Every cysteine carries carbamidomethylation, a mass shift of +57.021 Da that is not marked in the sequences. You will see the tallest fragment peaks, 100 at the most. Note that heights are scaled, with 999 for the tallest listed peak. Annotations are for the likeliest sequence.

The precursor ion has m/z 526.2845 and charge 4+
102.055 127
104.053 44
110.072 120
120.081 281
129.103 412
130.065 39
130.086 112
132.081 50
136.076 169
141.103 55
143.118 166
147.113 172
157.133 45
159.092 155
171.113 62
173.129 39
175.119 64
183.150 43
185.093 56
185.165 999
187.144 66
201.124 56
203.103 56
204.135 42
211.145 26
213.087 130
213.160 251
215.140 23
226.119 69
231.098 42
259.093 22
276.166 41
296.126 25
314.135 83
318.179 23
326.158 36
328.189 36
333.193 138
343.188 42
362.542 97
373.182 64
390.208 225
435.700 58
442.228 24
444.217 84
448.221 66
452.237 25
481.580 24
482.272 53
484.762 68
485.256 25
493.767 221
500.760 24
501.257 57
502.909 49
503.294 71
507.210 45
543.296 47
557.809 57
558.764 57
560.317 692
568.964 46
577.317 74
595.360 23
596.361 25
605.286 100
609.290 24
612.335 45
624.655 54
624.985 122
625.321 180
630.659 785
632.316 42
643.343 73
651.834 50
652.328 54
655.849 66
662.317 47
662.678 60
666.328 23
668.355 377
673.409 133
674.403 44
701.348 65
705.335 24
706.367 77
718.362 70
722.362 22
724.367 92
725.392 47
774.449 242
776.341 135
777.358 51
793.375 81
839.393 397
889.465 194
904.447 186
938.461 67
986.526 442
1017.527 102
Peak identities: y1+ = 175.119; y2+ = 276.166; y3+ = 390.208; y4+ = 503.294; y5+ = 560.317; y7+ = 774.449; y8+ = 889.465; y9+ = 986.526; y9++ = 493.767; y10++ = 557.809; y12++ = 643.343; y16+++ = 630.659; y17+++ = 668.355; b2+ = 213.160; y3-NH3+ = 373.182; y5-NH3+ = 543.296; y9-H2O++ = 484.762; y9-NH3++ = 485.256; b12-H2O++ = 706.367; a2+ = 185.165; int. LG-CO = 143.118; int. LG = 171.113; int. PD-CO = 185.093; int. TL-CO = 187.144; int. PD = 213.087; int. TL = 215.140; int. PDT-H2O = 296.126; int. PDT = 314.135; int. WR = 343.188; int. KPDT = 442.228; int. WRFD = 605.286; imm. F = 120.081; imm. W = 159.092
Candidates:
#1 VLWRFDGNKPDTLGLNTR 99%
Precursor mass error: +1.0 ppm; Share of listed intensity explained: 55%; Backbone bonds with an ion: 12 of 17; Precursor neutral mass: 2101.109 Da; Order not shown by the fragments: W3-D6, G7-N8, T12-L13

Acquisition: The sample under study is from Homo sapiens. The sample: method: Q Exactive, LC-MS/MS. Cleaved with trypsin. Fragmentation method: HCD.